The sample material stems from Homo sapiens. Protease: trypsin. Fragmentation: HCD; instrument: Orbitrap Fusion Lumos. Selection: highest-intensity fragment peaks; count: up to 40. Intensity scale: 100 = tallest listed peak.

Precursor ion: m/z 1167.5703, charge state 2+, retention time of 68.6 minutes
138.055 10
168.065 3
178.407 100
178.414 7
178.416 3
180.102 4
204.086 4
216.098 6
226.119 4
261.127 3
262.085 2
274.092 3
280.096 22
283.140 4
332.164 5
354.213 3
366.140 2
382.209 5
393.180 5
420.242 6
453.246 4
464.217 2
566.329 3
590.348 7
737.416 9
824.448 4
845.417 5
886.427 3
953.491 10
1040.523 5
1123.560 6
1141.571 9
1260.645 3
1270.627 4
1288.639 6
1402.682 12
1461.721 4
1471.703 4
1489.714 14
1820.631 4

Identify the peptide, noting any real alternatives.
(+304.21)-DGIFSESTFNSPQGVAIM(+15.99)N (firm, 99%)

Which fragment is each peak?
280.096: y_2 | 1489.714: b_11 | 1402.682: b_10 | 953.491: b_6 | 737.416: b_4 | 1141.571: b_8 | 590.348: b_3 | 1123.560: b_8-H2O | 420.242: b_1 | 216.098: y_2-CH4SO | 1288.639: b_9 | 393.180: y_3 | 1040.523: b_7 | 845.417: y_8 | 382.209: internal-PQGV | 332.164: internal-AIM(+15.99) | 283.140: internal-PQG | 1270.627: b_9-H2O | 226.119: internal-PQ | 1461.721: a_11 | 1471.703: b_11-H2O | 453.246: internal-PQGVA | 824.448: b_5 | 261.127: internal-IM(+15.99) | 1260.645: a_9 | 566.329: internal-PQGVAI | 262.085: y_2-H2O | 464.217: y_4

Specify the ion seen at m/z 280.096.
m/z 280.096 is due to y_2, that is, the last 2 residues (MN), charge 1+.

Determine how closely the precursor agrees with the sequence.
The deviation from the calculated m/z of 1167.5658 is +3.9 ppm.

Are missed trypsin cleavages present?
Zero missed sites.

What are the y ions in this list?
y2, y3, y4 and y8.